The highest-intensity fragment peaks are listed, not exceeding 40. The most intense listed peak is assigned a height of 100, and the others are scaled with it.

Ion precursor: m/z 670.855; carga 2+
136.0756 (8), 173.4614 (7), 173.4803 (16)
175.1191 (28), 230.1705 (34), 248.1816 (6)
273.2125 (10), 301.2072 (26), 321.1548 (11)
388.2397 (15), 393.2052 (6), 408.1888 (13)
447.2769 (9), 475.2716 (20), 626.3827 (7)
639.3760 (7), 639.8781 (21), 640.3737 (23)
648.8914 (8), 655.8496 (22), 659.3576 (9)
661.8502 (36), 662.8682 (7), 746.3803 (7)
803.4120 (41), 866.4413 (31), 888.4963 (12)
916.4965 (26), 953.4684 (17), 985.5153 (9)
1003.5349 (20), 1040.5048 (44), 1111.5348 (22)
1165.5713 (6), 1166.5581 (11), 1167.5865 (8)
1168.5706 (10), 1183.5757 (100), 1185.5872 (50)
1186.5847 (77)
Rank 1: (tmt)-ASSPSSGISYR
Probability: 99%
Close rivals: none
Mods: a TMT 6/10/11-plex tag on the N-terminus; Molecular formula: C54[13C]4H94N15[15N]O20; Bond coverage: 8 of 10; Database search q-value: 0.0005; Protein: EGF-like domain-containing protein (CHLRE_08g379800v5, A0A2K3DHY6); Residues: 274-284; Organism: Chlamydomonas reinhardtii; Order not shown by the fragments: P4-S5, S6-G7
Peak labels: 136.08 [imm(Y)] | 175.12 [y1] | 230.17 [tag ion] | 273.21 [a1] | 301.21 [b1] | 321.15 [y2-NH3] | 388.24 [b2] | 408.19 [y3-NH3] | 447.28 [a3] | 475.27 [b3] | 659.36 [b5] | 661.85 [precursor-H2O++] | 803.41 [b7] | 866.44 [y8] | 888.50 [a8] | 916.50 [b8] | 953.47 [y9] | 985.52 [b9-H2O] | 1003.53 [b9] | 1040.50 [y10]

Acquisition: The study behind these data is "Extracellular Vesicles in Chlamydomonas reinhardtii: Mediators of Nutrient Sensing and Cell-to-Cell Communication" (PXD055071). The sample under study is from Chlamydomonas reinhardtii. Conditions of this sample: material: extracellular vesicles from culture medium. Enzyme: trypsin. Fragmentation: HCD; instrument: Orbitrap Fusion.